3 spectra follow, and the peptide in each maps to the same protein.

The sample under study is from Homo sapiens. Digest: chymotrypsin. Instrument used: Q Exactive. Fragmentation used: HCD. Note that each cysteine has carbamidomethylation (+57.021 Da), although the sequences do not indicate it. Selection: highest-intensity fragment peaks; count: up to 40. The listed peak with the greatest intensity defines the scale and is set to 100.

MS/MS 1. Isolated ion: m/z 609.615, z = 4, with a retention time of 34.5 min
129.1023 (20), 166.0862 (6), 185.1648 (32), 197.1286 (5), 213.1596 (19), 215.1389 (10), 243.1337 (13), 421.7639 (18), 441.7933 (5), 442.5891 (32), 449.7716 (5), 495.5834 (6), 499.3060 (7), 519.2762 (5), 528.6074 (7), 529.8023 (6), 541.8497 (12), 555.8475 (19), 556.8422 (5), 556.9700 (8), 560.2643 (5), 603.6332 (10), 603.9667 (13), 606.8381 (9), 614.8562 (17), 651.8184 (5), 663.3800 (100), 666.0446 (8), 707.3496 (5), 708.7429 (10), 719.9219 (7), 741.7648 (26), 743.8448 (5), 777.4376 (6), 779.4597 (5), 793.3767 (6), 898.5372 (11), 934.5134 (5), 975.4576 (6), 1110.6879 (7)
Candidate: VIVKKGEKDIPGLTDTTVPRRL, very strong
Fragment matches: 421.7639 = y7++, 529.8023 = y9++, 614.8562 = y11++, 663.3800 = y12++, 442.5891 = y12+++, 719.9219 = y13++, 777.4376 = y14++, 934.5134 = y17++, 666.0446 = y18+++, 708.7429 = y19+++, 741.7648 = y20+++, 779.4597 = y21+++, 213.1596 = b2, 441.7933 = b8++, 499.3060 = b9++, 1110.6879 = b10, 555.8475 = b10++, 185.1648 = a2, 197.1286 = internal-VP, 215.1389 = internal-LT

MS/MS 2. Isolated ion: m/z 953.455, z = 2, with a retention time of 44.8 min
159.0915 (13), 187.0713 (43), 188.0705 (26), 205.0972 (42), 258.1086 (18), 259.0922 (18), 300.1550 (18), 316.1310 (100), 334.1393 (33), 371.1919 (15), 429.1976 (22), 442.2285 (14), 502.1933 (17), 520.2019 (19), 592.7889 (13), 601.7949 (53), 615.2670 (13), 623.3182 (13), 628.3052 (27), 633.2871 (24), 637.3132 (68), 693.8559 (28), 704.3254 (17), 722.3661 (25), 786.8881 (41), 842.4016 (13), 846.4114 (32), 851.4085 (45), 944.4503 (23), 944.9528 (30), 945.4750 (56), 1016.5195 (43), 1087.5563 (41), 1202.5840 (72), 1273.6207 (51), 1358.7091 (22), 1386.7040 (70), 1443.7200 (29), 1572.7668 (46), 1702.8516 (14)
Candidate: EKRMATEVAADALGEEW, very strong
Fragment matches: 205.0972 = y1, 334.1393 = y2, 520.2019 = y4, 633.2871 = y5, 704.3254 = y6, 846.4114 = b7, 945.4750 = b8, 1016.5195 = b9, 1087.5563 = b10, 1202.5840 = b11, 601.7949 = b11++, 1273.6207 = b12, 637.3132 = b12++, 1386.7040 = b13, 693.8559 = b13++, 1443.7200 = b14, 722.3661 = b14++, 1572.7668 = b15, 786.8881 = b15++, 851.4085 = b16++, 316.1310 = y2-H2O, 502.1933 = y4-H2O, 592.7889 = b11-H2O++, 628.3052 = b12-H2O++, 842.4016 = b16-H2O++, 1358.7091 = a13, 944.4503 = parent-H2O++, 187.0713 = internal-AD, 258.1086 = internal-AAD, 259.0922 = internal-EE, 300.1550 = internal-EVA, 371.1919 = internal-EVAA, 429.1976 = internal-LGEE, 159.0915 = immonium W, 944.9528 = parent-H2O++ isotope

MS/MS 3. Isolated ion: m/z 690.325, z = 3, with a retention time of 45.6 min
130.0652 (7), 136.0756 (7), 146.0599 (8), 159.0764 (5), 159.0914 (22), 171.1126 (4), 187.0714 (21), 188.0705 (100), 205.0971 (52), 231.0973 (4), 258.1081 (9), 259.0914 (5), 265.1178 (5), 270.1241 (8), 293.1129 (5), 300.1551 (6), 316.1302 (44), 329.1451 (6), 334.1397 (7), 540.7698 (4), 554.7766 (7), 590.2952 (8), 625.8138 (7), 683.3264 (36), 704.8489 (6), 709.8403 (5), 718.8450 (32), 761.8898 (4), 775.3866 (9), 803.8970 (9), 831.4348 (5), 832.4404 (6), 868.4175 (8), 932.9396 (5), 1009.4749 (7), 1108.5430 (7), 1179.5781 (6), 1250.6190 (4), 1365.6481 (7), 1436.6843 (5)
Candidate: YEKRMATEVAADALGEEW, very strong
Fragment matches: 205.0971 = y1, 334.1397 = y2, 293.1129 = b2, 1009.4749 = b8, 1108.5430 = b9, 554.7766 = b9++, 1179.5781 = b10, 590.2952 = b10++, 1250.6190 = b11, 625.8138 = b11++, 1365.6481 = b12, 683.3264 = b12++, 1436.6843 = b13, 718.8450 = b13++, 775.3866 = b14++, 803.8970 = b15++, 868.4175 = b16++, 932.9396 = b17++, 316.1302 = y2-H2O, 709.8403 = b13-H2O++, 265.1178 = a2, 159.0764 = internal-AD-CO, 171.1126 = internal-VA, 187.0714 = internal-AD, 231.0973 = internal-TE, 258.1081 = internal-AAD, 259.0914 = internal-EE, 300.1551 = internal-EVA, 329.1451 = internal-AADA, 136.0756 = immonium Y, 159.0914 = immonium W

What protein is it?
Small ribosomal subunit protein eS6 (RPS6, P62753).

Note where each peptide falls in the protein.
YEKRMATEVAADALGEEW (28-45), EKRMATEVAADALGEEW (29-45), VIVKKGEKDIPGLTDTTVPRRL (112-133).

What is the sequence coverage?
40 of 249 residues, which is 16%.